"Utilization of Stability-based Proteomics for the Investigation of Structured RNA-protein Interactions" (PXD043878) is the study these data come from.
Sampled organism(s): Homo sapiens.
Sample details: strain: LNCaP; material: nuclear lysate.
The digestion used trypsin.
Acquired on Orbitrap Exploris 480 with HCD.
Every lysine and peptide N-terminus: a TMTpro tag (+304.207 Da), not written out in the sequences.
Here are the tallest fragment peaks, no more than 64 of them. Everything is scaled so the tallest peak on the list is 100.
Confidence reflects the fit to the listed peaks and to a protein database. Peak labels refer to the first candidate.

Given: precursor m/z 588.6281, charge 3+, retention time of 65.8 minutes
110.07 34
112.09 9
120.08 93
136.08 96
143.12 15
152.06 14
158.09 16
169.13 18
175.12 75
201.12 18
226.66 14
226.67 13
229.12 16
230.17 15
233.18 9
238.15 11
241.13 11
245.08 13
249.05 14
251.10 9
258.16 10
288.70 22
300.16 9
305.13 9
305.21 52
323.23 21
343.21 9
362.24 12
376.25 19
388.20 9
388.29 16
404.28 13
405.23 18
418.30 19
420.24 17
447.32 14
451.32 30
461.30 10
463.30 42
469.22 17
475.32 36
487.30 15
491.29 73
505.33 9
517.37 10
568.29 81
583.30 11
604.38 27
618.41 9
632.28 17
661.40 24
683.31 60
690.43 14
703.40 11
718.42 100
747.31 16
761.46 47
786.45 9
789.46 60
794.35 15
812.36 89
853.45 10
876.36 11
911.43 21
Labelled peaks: 175.12 (y1) | 469.22 (y3) | 632.28 (y4) | 747.31 (y5) | 876.36 (y6) | 491.29 (b1) | 604.38 (b2) | 661.40 (b3) | 718.42 (b4) | 789.46 (b5) | 158.09 (y1-NH3) | 258.16 (y2-CH4SO) | 305.13 (y2-NH3) | 405.23 (y3-CH4SO) | 568.29 (y4-CH4SO) | 683.31 (y5-CH4SO) | 812.36 (y6-CH4SO) | 911.43 (y7-CH4SO) | 463.30 (a1) | 690.43 (a4) | 761.46 (a5) | 201.12 (internal-VE-CO) | 229.12 (internal-VE) | 245.08 (internal-ED) | 300.16 (internal-AVE) | 112.09 (imm. R-NH3) | 120.08 (imm. F) | 136.08 (imm. Y) | 305.21 (intact tag)
Leading candidate: WLGGAVEDYFM[+15.9949]R (confidence 99%)
Error: -2.8 ppm
Matched intensity: 68%
Taxon: Homo sapiens
Stretches of unproven order: F10-M11